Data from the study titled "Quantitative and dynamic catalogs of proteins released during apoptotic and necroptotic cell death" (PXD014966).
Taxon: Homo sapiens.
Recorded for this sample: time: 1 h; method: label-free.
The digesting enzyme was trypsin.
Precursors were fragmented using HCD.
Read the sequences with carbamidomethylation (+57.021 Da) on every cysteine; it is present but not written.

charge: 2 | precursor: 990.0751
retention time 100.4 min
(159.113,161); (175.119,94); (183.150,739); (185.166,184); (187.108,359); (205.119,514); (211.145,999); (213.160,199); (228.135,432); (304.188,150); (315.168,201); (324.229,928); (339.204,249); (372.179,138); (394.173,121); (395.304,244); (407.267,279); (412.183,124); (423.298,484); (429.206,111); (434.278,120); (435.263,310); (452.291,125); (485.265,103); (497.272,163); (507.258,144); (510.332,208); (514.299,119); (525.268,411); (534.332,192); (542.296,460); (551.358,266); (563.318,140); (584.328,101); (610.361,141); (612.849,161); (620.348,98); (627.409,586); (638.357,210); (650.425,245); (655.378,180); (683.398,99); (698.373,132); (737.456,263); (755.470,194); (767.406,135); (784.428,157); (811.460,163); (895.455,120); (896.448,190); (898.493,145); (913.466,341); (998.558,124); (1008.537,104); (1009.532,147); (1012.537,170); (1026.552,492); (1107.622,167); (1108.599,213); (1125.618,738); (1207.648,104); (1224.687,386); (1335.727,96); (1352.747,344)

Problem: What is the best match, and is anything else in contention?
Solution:
1. GGISNILEELVVQPLLVSV	99%

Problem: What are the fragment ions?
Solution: 205.12 y(2) +SV; 304.19 y(3) +V; 627.41 y(6) +PLL; 755.47 y(7) +Q; 228.14 b(3) +GGI; 315.17 b(4) +S; 429.21 b(5) +N; 542.30 b(6) +I; 655.38 b(7) +L; 784.43 b(8) +E; 913.47 b(9) +E; 1026.55 b(10) +L; 1125.62 b(11) +V; 1224.69 b(12) +V; 1352.75 b(13) +Q; 187.11 y(2)-H2O; 737.46 y(7)-H2O; 412.18 b(5)-NH3; 525.27 b(6)-NH3; 638.36 b(7)-NH3; 895.46 b(9)-H2O; 1008.54 b(10)-H2O; 1009.53 b(10)-NH3; 1108.60 b(11)-NH3; 1335.73 b(13)-NH3; 514.30 a(6); 998.56 a(10); 183.15 int. PL-CO; 185.17 int. LV-CO; 211.15 int. PL; 213.16 int. LV; 324.23 int. PLL; 339.20 int. QPL; 372.18 int. LEE; 423.30 int. PLLV; 452.29 int. QPLL; 485.27 int. ILEE; 510.33 int. PLLVS

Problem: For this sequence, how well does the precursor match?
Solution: The calculated m/z is 990.0748, so the error is +0.3 ppm.